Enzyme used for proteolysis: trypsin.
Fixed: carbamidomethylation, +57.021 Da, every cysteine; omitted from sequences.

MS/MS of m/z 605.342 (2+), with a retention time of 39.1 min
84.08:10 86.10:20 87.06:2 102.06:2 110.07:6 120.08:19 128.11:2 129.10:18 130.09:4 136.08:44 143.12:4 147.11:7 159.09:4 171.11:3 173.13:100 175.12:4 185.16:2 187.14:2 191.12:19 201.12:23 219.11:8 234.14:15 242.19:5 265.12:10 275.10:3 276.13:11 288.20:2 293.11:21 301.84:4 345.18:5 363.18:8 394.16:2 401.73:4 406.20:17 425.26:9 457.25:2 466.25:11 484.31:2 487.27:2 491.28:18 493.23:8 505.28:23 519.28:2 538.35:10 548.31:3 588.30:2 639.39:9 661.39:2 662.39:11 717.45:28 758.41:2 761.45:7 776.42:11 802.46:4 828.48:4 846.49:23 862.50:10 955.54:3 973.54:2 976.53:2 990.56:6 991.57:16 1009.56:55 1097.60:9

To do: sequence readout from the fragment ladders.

Precursor record: m/z 605.342 | charge 2+ | neutral mass 1208.669 Da.

y ions: C-terminus first, starting mass water plus a proton (19.018):
y1 147.11: +128.09 = K
y2 234.14: +87.03 = S
y3 363.18: +129.04 = E
y4 491.28: +128.10 = K
y6 717.45: +226.17 = maybe L/I + L/I
y7 846.49: +129.04 = E
y8 1009.56: +163.07 = Y
From the last y ion to the whole peptide (MH+): 200.12 = a gap that may be L/I + S, or T + V (this step gives no order)

We read the b series from the N-terminus, starting from a proton (1.007):
b2 201.12: +200.11 = a gap that may be L/I + S, or T + V (this step gives no order)
b4 493.23: +292.11 = a gap that may be E + Y (this step gives no order)
b? 976.53: +483.30 = unidentified residues
The whole peptide (MH+ - H2O) lies 215.14 above the last b ion, matching a gap that may be K + S (this step gives no order)

Partial sequence: <200.11>YE<226.17>KESK.

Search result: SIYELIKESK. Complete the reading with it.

SI weighs 200.116, for the gap of 200.11.
LI weighs 226.168, for the gap of 226.17.
Peptide mass: 1208.665 Da (calculated).

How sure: near certain, 99%
Peak labels:
ion	m/z
a(2)	173.13
y(8)	1009.56
immonium Y	136.08
y(6)	717.45
b(2)	201.12
y(8)^2	505.28
y(7)	846.49
YE internal	293.11
immonium L/I	86.10
y(1)-H2O	129.10
y(4)	491.28
IYE internal	406.20
y(2)	234.14
YE-CO internal	265.12
immonium K-NH3	84.08
y(3)	363.18
b(4)	493.23
y(1)	147.11
y(3)-H2O	345.18
IK internal	242.19
y(7)-H2O	828.48
y(1)-NH3	130.09
YE-H2O internal	275.10
b(8)	976.53
immonium E	102.06
b(5)-H2O	588.30
ELIK internal	484.31
IYEL internal	519.28